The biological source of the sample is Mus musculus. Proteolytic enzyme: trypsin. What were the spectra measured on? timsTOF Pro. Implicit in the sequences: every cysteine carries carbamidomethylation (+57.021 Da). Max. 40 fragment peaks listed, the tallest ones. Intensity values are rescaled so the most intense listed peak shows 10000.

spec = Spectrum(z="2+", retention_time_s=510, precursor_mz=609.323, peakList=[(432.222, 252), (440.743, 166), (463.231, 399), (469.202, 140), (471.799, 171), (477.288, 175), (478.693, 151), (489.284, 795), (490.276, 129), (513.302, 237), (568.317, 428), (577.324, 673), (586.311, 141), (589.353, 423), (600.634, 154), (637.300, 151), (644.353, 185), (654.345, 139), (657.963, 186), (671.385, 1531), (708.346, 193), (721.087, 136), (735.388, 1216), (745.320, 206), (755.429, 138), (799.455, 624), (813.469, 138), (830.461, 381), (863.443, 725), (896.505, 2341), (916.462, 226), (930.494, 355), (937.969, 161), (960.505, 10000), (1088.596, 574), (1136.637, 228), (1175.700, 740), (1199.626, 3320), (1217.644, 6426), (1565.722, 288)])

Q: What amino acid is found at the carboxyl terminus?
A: R, arginine.

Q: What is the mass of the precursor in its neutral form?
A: 1216.631 Da, where the mass equals 2 times (m/z − 1.00728).

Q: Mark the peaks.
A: 489.284: y(4) | 735.388: y(6) +M(ox)V | 863.443: y(7) +Q | 432.222: y(7)++ | 960.505: y(8) +P | 1088.596: y(9) +K | 671.385: y(6)-CH4SO | 896.505: y(8)-CH4SO | 577.324: prec-CH4SO++ | 1217.644: prec

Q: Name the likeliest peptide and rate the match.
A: EKPQM(ox)VTVNR
Chance of being right: 99%